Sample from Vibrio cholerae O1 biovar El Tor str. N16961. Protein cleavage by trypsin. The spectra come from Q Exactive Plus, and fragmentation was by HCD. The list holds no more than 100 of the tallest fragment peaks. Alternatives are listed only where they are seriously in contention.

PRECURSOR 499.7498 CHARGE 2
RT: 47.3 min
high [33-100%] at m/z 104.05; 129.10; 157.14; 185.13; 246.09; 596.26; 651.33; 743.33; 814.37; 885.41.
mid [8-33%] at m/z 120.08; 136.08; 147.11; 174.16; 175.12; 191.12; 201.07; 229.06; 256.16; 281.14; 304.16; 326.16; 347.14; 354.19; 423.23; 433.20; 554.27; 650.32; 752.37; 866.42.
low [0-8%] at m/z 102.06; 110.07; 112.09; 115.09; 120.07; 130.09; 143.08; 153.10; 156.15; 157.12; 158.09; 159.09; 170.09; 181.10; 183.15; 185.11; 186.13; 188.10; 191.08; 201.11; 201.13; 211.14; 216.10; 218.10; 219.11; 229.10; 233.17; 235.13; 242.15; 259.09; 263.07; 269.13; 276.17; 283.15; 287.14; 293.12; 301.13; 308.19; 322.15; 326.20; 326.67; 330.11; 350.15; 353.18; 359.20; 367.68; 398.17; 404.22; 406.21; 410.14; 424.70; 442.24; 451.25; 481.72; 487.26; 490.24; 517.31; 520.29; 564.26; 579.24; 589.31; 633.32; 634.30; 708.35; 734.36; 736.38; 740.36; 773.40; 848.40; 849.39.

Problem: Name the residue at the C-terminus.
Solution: Arginine (R).

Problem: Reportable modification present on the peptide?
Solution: The answer is no.

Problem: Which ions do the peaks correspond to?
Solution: y1 = 175.12 | y2 = 304.16 | y3 = 433.20 | y4 = 596.26 | y5 = 743.33 | y6 = 814.37 | y7 = 885.41 | b2 = 185.13 | b3 = 256.16 | y1-NH3 = 158.09 | y2-NH3 = 287.14 | y4-NH3 = 579.24 | a2 = 157.14 | F immonium = 120.08 | Y immonium = 136.08 | b2 isotope = 186.13

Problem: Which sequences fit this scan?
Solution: LAAFYEER (prob. 99%)

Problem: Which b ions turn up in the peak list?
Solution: b2 and b3.

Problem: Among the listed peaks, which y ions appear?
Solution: y1, y2, y3, y4, y5, y6 and y7.

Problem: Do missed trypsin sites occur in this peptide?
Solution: No site was missed.

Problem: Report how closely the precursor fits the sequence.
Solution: The error is -1.8 ppm, given a calculated m/z of 499.7507.